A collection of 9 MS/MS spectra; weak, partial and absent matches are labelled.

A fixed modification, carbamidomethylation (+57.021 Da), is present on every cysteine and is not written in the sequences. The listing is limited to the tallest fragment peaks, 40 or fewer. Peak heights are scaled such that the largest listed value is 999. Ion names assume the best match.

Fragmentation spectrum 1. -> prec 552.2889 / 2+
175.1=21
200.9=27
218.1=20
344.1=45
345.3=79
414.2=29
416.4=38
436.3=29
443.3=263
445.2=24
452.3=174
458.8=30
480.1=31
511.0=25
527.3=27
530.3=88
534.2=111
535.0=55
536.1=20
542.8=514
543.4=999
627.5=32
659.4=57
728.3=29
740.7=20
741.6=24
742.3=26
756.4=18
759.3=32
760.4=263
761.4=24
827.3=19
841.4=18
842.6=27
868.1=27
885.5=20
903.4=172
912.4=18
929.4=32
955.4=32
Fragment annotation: 175.1 y1 +R, 345.3 y3 +GL, 416.4 y4 +A, 530.3 y5 +N, 659.4 y6 +E, 760.4 y7 +T, 903.4 y8 +E[Methyl], 452.3 y8^2, 200.9 b2 +SL, 344.1 b3 +E[Methyl], 445.2 b4 +T, 759.3 b7 +ENA, 929.4 b9 +GL, 885.5 y8-18, 443.3 y8-18^2, 912.4 b9-17, 543.4 p-18^2, 761.4 y7 M+1
Hits:
* SLE[Methyl]TENAGLR [highly likely]
Chemical formula: C45H78N14O18
Precursor error: +1.3 ppm

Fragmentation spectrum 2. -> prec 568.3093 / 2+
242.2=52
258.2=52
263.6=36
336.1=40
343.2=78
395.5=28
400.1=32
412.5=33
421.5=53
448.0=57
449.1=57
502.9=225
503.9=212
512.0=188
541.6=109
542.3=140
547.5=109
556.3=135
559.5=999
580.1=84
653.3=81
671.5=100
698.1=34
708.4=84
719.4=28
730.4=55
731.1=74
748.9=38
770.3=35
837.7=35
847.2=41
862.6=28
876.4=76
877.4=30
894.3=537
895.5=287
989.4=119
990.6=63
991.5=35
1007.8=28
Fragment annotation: 580.1 y4, 708.4 y5 +K, 894.3 y7 +GE, 512.0 y8^2 +K, 242.2 b2 +IK, 556.3 b5 +GEK, 671.5 b6 +D, 989.4 b8 +W[Trp->Kynurenin]Q, 258.2 y2-17, 876.4 y7-18, 502.9 y8-18^2, 653.3 b6-18, 559.5 p-18^2, 895.5 y7 M+1
Hits:
* IKGEKDW[Trp->Kynurenin]QK [highly likely]
Chemical formula: C50H82N14O16
Precursor error: +0.6 ppm

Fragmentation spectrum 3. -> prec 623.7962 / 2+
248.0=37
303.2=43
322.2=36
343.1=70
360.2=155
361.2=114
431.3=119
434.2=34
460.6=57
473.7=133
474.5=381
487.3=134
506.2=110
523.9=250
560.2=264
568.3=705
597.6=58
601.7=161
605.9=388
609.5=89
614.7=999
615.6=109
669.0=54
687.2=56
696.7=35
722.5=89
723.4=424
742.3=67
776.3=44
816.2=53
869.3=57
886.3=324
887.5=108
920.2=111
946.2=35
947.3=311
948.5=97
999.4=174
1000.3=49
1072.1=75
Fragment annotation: 303.2 y2 +QR, 360.2 y3 +G, 431.3 y4 +A, 560.2 y5 +E, 723.4 y6 +Y, 886.3 y7 +Y, 999.4 y8 +L, 248.0 b2 +GW[Trp->Kynurenin], 687.2 b5 +LYY, 816.2 b6 +E, 506.2 b4-18, 614.7 p-18^2, 1000.3 y8 M+1
Hits:
* GW[Trp->Kynurenin]LYYEAGQR [highly likely]
Chemical formula: C57H79N15O17
Precursor error: +0.0 ppm

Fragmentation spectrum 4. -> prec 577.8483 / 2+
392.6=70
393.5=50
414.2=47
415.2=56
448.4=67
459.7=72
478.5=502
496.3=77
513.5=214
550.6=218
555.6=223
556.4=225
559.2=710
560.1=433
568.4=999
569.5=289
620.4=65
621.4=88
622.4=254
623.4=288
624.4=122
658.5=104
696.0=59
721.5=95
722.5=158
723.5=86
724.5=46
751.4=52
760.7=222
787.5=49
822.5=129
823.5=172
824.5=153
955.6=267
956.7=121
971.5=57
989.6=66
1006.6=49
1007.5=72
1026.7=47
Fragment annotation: 658.5 y6, 1026.7 y9 +PE[Methyl]Q, 568.4 b5, 569.5 b5 M+1
Hits:
* KPE[Methyl]QAQKALK [more likely than not]

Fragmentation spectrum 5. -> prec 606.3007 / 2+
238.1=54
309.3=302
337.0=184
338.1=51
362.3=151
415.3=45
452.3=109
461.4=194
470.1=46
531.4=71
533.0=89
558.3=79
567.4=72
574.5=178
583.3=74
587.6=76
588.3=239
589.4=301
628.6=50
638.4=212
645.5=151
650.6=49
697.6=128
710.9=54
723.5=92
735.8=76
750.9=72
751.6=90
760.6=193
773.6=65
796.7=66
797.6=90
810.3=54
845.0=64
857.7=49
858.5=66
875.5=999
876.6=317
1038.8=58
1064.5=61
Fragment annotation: 362.3 y3 +SQK, 461.4 y4 +V, 574.5 y5 +I, 645.5 y6 +A, 760.6 y7 +D, 875.5 y8 +D, 1038.8 y9 +Y, 337.0 b2 +[Delta:H(2)C(2)]-FY, 452.3 b3 +D, 567.4 b4 +D, 638.4 b5 +A, 751.6 b6 +I, 628.6 y6-17, 857.7 y8-18, 858.5 y8-17, 309.3 a2, 723.5 a6, 876.6 y8 M+1
Hits:
* [Delta:H(2)C(2)]-FYDDAIVSQK [more likely than not]

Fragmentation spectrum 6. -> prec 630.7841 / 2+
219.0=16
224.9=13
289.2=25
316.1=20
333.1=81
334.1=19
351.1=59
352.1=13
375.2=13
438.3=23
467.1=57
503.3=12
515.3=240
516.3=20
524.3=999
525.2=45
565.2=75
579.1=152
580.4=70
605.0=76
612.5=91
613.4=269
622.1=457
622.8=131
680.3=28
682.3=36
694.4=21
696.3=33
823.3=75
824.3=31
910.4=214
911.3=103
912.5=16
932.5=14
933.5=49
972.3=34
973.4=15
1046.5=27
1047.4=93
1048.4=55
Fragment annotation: 289.2 y2 +NR, 579.1 y4 +FE[Methyl], 694.4 y5 +D, 823.3 y6 +E, 910.4 y7 +S, 1047.4 y8 +H, 524.3 y8^2, 351.1 b3 +NVH, 438.3 b4 +S, 682.3 b6 +ED, 972.3 b8 +FE[Methyl], 515.3 y8-18^2, 333.1 b3-18, 622.1 p-18^2, 352.1 b3 M+1, 824.3 y6 M+1, 911.3 y7 M+1, 973.4 b8 M+1, 1048.4 y8 M+1
Hits:
* NVHSEDFE[Methyl]NR [about even]
* NVHSE[Methyl]DFENR [less likely]

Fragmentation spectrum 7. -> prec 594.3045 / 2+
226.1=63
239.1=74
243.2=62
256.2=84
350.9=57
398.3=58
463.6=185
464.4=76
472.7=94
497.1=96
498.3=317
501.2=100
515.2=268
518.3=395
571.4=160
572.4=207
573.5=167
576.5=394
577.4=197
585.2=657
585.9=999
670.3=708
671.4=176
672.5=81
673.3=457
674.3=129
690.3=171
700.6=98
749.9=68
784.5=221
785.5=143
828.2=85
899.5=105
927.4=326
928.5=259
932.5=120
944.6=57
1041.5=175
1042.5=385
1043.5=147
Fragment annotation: 518.3 y4, 690.3 y6 +GD, 932.5 y8 +IE, 256.2 b2 +VR, 498.3 b4 +IE, 670.3 b6 +GD, 784.5 b7 +N, 927.4 b8 +E[Methyl], 1041.5 b9 +N, 243.2 y2-18, 501.2 y4-17, 673.3 y6-17, 239.1 b2-17, 899.5 a8, 585.2 p-18^2, 671.4 b6 M+1, 674.3 y6-17 M+1, 785.5 b7 M+1
Hits:
* VRIEGDNE[Methyl]NK [highly likely]
Chemical formula: C48H82N16O19
Precursor error: +0.2 ppm

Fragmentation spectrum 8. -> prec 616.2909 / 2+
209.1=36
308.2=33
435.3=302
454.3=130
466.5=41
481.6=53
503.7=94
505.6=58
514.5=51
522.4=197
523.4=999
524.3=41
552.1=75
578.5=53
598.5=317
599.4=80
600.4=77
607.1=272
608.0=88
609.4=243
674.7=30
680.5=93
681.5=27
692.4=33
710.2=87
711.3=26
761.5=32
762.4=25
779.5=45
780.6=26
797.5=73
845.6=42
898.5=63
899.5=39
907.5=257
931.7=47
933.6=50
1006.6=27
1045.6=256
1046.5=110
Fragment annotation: 435.3 y3 +PYR, 522.4 y4 +S, 609.4 y5 +S, 680.5 y6 +A, 898.5 y7 +W[Dioxidation], 1045.6 y8 +F, 523.4 y8^2, 710.2 b6, 797.5 b7 +S, 692.4 b6-18, 779.5 b7-18, 681.5 y6 M+1, 711.3 b6 M+1, 780.6 b7-18 M+1, 899.5 y7 M+1, 1046.5 y8 M+1
Hits:
* SVFW[Dioxidation]ASSPYR [highly likely]
Chemical formula: C57H78N14O17
Precursor error: +0.3 ppm

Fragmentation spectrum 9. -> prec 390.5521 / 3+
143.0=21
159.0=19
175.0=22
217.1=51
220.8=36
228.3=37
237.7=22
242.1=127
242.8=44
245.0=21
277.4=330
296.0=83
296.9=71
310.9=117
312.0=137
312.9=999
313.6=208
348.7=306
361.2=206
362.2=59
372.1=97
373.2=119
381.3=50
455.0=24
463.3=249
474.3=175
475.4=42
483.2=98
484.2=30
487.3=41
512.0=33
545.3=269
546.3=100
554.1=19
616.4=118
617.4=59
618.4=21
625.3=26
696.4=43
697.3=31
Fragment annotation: 175.0 y1 +R, 361.2 y3 +SV, 474.3 y4 +L, 237.7 y4^2, 545.3 y5 +A, 616.4 y6 +A, 463.3 y9^2 +THA, 245.0 b2 +[Delta:H(2)C(2)]-FA, 483.2 b4 +TH, 242.1 b4^2, 554.1 b5 +A, 277.4 b5^2, 625.3 b6 +A, 312.9 b6^2, 696.4 b7 +A, 348.7 b7^2, 217.1 a2, 362.2 y3 M+1, 475.4 y4 M+1, 484.2 b4 M+1, 546.3 y5 M+1, 617.4 y6 M+1
Hits:
* [Delta:H(2)C(2)]-FATHAAALSVR [more likely than not]

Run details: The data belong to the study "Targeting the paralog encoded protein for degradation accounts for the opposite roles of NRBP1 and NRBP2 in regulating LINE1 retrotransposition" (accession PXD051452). Sample from Homo sapiens. The study asks how the paralogous pseudokinases NRBP1 and NRBP2 regulate LINE1 retrotransposition. Endogenous NRBP1/2 was immunoprecipitated from MCF-7 cells with an antibody recognising both proteins and compared with a normal rabbit IgG control, in three replicates, to define the interactome. The peptides come from proteins digested with trypsin. Fragment masses are of low resolution, good to about 0.5 m/z.